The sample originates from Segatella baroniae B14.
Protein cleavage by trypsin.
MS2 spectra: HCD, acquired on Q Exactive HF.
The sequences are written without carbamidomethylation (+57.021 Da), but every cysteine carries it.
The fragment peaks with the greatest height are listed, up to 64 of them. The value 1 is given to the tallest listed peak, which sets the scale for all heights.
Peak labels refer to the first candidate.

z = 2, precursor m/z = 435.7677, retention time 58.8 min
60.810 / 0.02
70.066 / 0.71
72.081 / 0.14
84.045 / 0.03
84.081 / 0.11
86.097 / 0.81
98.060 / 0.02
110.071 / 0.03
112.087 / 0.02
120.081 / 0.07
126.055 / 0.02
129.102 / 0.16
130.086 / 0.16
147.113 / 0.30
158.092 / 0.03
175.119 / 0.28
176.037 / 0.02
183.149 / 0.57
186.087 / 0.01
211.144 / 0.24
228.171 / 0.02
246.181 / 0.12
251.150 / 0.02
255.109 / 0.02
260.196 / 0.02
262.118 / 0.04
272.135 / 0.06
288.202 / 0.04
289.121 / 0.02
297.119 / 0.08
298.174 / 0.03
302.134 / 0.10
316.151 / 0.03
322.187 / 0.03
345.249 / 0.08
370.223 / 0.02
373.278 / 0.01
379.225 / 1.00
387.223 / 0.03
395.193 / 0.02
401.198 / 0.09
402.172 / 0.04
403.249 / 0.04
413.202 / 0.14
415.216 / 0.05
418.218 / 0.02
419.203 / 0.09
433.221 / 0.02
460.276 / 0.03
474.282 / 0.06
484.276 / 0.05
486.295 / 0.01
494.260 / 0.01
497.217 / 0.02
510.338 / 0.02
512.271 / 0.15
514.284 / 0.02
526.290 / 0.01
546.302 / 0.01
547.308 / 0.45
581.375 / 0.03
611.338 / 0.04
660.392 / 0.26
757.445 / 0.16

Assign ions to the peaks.
379.225 is y7^2 | 86.097 is imm. L/I | 70.066 is imm. P | 183.149 is a2 | 547.308 is y5 | 147.113 is y1 | 660.392 is y6 | 211.144 is b2 | 129.102 is y1-H2O | 130.086 is y1-NH3 | 757.445 is y7 | 512.271 is internal-PISDV | 72.081 is imm. V | 413.202 is internal-PISD | 246.181 is y2 | 84.081 is imm. K-NH3 | 302.134 is internal-SDV | 345.249 is y3 | 415.216 is internal-ISDV | 611.338 is internal-PISDVV | 316.151 is internal-ISD | 298.174 is internal-PIS | 460.276 is y4 | 322.187 is y6-NH3^2 | 370.223 is y7-H2O^2 | 228.171 is y2-H2O | 526.290 is b5

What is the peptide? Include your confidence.
1. LPISDVVK [secure]

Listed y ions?
y1, y2, y3, y4, y5, y6 and y7.

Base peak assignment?
m/z 379.225 is assigned as y7^2, that is, the last 7 residues (PISDVVK), charge 2+.

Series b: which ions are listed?
b2 and b5.